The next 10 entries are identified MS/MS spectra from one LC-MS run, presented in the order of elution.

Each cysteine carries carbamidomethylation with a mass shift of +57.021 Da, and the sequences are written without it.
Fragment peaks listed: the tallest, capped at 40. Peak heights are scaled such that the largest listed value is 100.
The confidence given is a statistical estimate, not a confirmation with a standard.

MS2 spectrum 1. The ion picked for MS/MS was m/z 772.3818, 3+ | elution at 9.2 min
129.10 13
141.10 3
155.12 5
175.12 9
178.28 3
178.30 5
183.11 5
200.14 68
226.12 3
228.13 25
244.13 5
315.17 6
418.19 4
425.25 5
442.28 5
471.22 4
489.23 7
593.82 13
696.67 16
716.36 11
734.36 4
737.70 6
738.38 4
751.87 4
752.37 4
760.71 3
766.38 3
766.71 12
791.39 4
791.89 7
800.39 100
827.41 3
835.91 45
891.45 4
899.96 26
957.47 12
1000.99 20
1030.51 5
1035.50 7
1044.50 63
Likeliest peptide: NISSDKAPGSGDRASGSSQAPGLR (90%)
Monoisotopic mass: 2314.1262 Da
Share of listed intensity explained: 88%
Protein's organism: Mus musculus
Ion assignments: 175.12 is y1 +R, 442.28 is y4 +PGL, 593.82 is y12^2, 751.87 is y16^2, 800.39 is y17^2 +P, 835.91 is y18^2 +A, 899.96 is y19^2 +K, 1000.99 is y21^2 +SD, 1044.50 is y22^2 +S, 696.67 is y22^3, 734.36 is y23^3 +I, 228.13 is b2 +NI, 315.17 is b3 +S, 716.36 is b7, 957.47 is b10 +PGS, 425.25 is y4-NH3, 791.39 is y17-H2O^2, 791.89 is y17-NH3^2, 891.45 is y19-NH3^2, 1035.50 is y22-H2O^2, 200.14 is a2, 766.38 is p-H2O^3, 766.71 is p-NH3^3, 226.12 is int(APG), 244.13 is int(DK), 418.19 is int(SSDK), 752.37 is y16^2+i

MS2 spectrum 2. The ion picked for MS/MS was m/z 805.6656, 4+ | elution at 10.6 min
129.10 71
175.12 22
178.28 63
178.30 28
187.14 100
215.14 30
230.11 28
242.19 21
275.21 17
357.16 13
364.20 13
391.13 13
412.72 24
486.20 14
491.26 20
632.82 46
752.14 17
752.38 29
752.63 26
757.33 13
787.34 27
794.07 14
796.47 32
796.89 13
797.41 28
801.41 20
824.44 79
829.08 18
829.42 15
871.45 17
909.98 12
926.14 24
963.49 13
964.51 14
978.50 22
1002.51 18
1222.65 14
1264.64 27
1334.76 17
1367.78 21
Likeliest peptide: TITQYKYTAGVRNPPQHPNTQPHVSTQR (90%)
Monoisotopic mass: 3218.6333 Da
Share of listed intensity explained: 55%
Protein's organism: Mus musculus
Ion assignments: 175.12 is y1 +R, 491.26 is y4 +STQ, 364.20 is y6^2 +HV, 824.44 is y7 +P, 412.72 is y7^2, 1264.64 is y11, 632.82 is y11^2, 829.08 is y22^3, 926.14 is y24^3 +YK, 1002.51 is y26^3 +TQ, 752.14 is y26^4, 215.14 is b2 +TI, 909.98 is b16^2, 978.50 is b17^2 +H, 187.14 is a2, 801.41 is p-NH3^4, 230.11 is int(TQ), 752.38 is y26^4+i, 752.63 is y26^4+2i

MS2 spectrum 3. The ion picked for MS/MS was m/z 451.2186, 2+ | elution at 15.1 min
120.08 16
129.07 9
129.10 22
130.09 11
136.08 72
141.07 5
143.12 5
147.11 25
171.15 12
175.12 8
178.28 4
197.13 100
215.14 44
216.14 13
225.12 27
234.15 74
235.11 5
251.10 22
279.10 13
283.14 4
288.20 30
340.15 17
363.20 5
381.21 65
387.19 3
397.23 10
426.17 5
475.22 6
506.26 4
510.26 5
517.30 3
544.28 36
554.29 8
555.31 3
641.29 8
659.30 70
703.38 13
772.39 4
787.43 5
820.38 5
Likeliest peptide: ELDYFSK (99%)
Monoisotopic mass: 900.4229 Da
Share of listed intensity explained: 69%
Protein's organism: Mus musculus
Ion assignments: 147.11 is y1 +K, 234.15 is y2 +S, 381.21 is y3 +F, 544.28 is y4 +Y, 659.30 is y5 +D, 772.39 is y6 +L, 129.10 is y1-H2O, 130.09 is y1-NH3, 216.14 is y2-H2O, 363.20 is y3-H2O, 641.29 is y5-H2O, 225.12 is b2-H2O, 340.15 is b3-H2O, 215.14 is a2, 235.11 is int(FS), 251.10 is int(DY-CO), 279.10 is int(DY), 426.17 is int(DYF), 120.08 is immonium F, 136.08 is immonium Y

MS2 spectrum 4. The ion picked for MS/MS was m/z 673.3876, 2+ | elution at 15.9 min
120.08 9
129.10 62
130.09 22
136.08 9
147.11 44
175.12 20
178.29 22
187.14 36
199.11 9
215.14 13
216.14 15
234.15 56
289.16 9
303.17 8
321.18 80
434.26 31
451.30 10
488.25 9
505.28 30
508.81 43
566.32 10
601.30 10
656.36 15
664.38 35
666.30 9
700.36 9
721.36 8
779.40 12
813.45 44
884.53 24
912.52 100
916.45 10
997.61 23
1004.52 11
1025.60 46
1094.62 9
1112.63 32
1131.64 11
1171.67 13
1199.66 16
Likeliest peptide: TLDDRVLVISSK (99%)
Monoisotopic mass: 1344.7613 Da
Share of listed intensity explained: 81%
Protein's organism: Mus musculus
Ion assignments: 147.11 is y1 +K, 234.15 is y2 +S, 321.18 is y3 +S, 434.26 is y4 +I, 451.30 is y8^2, 508.81 is y9^2 +D, 1131.64 is y10 +D, 566.32 is y10^2, 215.14 is b2 +TL, 601.30 is b5 +DDR, 700.36 is b6 +V, 813.45 is b7 +L, 912.52 is b8 +V, 1025.60 is b9 +I, 1112.63 is b10 +S, 1199.66 is b11 +S, 129.10 is y1-H2O, 130.09 is y1-NH3, 216.14 is y2-H2O, 303.17 is y3-H2O, 1094.62 is b10-H2O, 187.14 is a2, 884.53 is a8, 997.61 is a9, 1171.67 is a11, 664.38 is p-H2O^2

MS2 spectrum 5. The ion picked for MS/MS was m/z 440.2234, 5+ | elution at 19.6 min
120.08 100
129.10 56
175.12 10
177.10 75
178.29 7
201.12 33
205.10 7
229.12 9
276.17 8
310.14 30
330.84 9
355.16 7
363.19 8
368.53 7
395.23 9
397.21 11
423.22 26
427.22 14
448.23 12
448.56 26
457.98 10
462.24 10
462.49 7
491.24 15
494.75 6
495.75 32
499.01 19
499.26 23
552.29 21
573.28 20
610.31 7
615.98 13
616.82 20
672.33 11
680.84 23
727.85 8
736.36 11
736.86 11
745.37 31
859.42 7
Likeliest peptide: GFFKDLEQELHQHQERR (99%)
Monoisotopic mass: 2196.0824 Da
Share of listed intensity explained: 63%
Protein's organism: Mus musculus
Ion assignments: 175.12 is y1 +R, 363.19 is y5^2, 427.22 is y6^2 +Q, 495.75 is y7^2 +H, 330.84 is y7^3, 552.29 is y8^2 +L, 368.53 is y8^3, 616.82 is y9^2 +E, 680.84 is y10^2 +Q, 745.37 is y11^2 +E, 859.42 is y13^2 +DL, 573.28 is y13^3, 615.98 is y14^3 +K, 205.10 is b2 +GF, 736.86 is b12^2, 672.33 is y10-NH3^2, 736.36 is y11-H2O^2, 177.10 is a2, 201.12 is int(DL-CO), 229.12 is int(DL), 276.17 is int(FK), 120.08 is immonium F

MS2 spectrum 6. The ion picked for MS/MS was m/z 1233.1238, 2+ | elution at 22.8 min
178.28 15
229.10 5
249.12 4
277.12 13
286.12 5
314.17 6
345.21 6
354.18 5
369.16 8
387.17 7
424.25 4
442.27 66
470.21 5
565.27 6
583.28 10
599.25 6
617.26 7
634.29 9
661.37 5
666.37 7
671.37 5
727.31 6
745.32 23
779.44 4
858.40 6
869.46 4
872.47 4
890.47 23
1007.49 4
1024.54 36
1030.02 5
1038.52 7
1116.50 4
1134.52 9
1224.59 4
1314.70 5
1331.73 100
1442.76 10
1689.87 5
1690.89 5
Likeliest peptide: FELPMGTTEQPPLPQQTQPPTK (90%)
Monoisotopic mass: 2464.2308 Da
Share of listed intensity explained: 69%
Protein's organism: Mus musculus
Ion assignments: 345.21 is y3 +PTK, 442.27 is y4 +P, 671.37 is y6 +TQ, 1024.54 is y9 +PQQ, 1331.73 is y12 +PPL, 666.37 is y12^2, 1689.87 is y15 +TEQ, 1038.52 is y19^2, 277.12 is b2 +FE, 1134.52 is b10, 424.25 is y4-H2O, 1314.70 is y12-NH3, 1442.76 is y13-NH3, 1116.50 is b10-H2O, 249.12 is a2, 229.10 is int(PM), 286.12 is int(PMG), 354.18 is int(PQQ), 387.17 is int(PMGT), 583.28 is int(PQQTQ), 617.26 is int(PMGTTE), 661.37 is int(PPLPQQ)

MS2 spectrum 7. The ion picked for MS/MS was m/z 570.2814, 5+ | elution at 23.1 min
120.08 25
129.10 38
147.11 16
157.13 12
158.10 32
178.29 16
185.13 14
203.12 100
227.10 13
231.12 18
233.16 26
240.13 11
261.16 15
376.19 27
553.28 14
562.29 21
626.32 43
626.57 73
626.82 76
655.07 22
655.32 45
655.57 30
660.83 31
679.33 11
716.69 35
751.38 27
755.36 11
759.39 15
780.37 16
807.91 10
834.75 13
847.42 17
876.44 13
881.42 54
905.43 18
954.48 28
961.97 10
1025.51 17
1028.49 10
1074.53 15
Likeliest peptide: MVDPEKPQLGMIDRWYHPTCFVK (90%)
Monoisotopic mass: 2846.3706 Da
Share of listed intensity explained: 36%
Protein's organism: Mus musculus
Ion assignments: 147.11 is y1 +K, 553.28 is y4 +CFV, 751.38 is y6 +PT, 376.19 is y6^2, 905.43 is y14^2, 961.97 is y15^2 +L, 1074.53 is y17^2 +PQ, 716.69 is y17^3, 759.39 is y18^3 +K, 834.75 is y20^3 +PE, 231.12 is b2 +MV, 129.10 is y1-H2O, 203.12 is a2, 120.08 is immonium F

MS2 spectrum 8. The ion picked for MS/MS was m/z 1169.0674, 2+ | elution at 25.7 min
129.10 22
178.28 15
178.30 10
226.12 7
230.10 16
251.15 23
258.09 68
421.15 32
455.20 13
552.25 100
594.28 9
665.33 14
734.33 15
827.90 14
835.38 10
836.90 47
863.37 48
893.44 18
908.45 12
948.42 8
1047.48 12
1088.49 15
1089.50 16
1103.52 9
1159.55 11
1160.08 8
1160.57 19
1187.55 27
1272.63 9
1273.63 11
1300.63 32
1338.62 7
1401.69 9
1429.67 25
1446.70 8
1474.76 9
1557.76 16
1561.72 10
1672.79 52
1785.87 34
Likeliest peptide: RYGPMEEPQVIEKDLPCYL (99%)
Monoisotopic mass: 2336.1181 Da
Share of listed intensity explained: 81%
Protein's organism: Mus musculus
Ion assignments: 455.20 is y3 +CYL, 552.25 is y4 +P, 665.33 is y5 +L, 908.45 is y7 +KD, 1474.76 is y12, 734.33 is b6, 863.37 is b7 +E, 1088.49 is b9 +PQ, 1187.55 is b10 +V, 594.28 is b10^2, 1300.63 is b11 +I, 1429.67 is b12 +E, 1557.76 is b13 +K, 1672.79 is b14 +D, 836.90 is b14^2, 1785.87 is b15 +L, 893.44 is b15^2, 1103.52 is b18^2 +PCY, 827.90 is b14-H2O^2, 835.38 is a7, 1159.55 is a10, 1401.69 is a12, 1160.57 is p-NH3^2, 226.12 is int(PQ), 230.10 is int(PC-CO), 258.09 is int(PC), 421.15 is int(PCY)

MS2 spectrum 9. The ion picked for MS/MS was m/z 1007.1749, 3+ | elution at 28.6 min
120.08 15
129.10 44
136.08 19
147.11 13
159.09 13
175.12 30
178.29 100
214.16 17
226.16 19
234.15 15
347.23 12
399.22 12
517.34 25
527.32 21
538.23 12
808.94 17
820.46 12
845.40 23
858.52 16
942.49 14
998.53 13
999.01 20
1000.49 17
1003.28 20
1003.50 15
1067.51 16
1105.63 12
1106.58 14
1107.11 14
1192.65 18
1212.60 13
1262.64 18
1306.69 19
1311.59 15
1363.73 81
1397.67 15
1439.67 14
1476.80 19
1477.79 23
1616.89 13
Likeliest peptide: KPTWMCPVCDKPAAYDQLIIDGLLSK (90%)
Monoisotopic mass: 3018.5017 Da
Share of listed intensity explained: 30%
Protein's organism: Mus musculus
Ion assignments: 147.11 is y1 +K, 234.15 is y2 +S, 347.23 is y3 +L, 517.34 is y5 +GL, 858.52 is y8 +IID, 1616.89 is y15, 808.94 is y15^2, 1397.67 is y24^2, 226.16 is b2 +KP, 1000.49 is b8, 129.10 is y1-H2O, 399.22 is int(IIDG), 136.08 is immonium Y, 159.09 is immonium W

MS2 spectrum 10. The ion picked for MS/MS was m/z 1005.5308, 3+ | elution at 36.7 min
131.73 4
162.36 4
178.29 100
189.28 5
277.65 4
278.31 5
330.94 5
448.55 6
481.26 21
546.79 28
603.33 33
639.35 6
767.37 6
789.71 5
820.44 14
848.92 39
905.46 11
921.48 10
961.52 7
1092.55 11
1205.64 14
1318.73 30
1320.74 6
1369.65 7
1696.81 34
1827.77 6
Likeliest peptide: RGPGGTLPGPAMLIPELCYLTGLTDKMR (90%)
Monoisotopic mass: 3013.5551 Da
Share of listed intensity explained: 61%
Protein's organism: Mus musculus
Ion assignments: 820.44 is y7, 921.48 is y8 +T, 1696.81 is y14, 848.92 is y14^2, 905.46 is y15^2 +I, 639.35 is b7, 961.52 is b11, 481.26 is b11^2, 1092.55 is b12 +M, 546.79 is b12^2, 1205.64 is b13 +L, 603.33 is b13^2, 1318.73 is b14 +I

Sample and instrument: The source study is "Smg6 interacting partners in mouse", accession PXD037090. Sample: Mus musculus. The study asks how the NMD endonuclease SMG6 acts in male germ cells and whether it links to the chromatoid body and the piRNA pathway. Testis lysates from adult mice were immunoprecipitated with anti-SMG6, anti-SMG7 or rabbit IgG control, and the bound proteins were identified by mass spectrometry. Sample details: material: chromatoid body from testis; genotype: control (Smg6 floxed, Ngn3-Cre negative); extract: DDX4 immunoprecipitation (chromatoid body isolation). enzyme=trypsin. Note that the data were acquired on LTQ Orbitrap Elite with HCD fragmentation.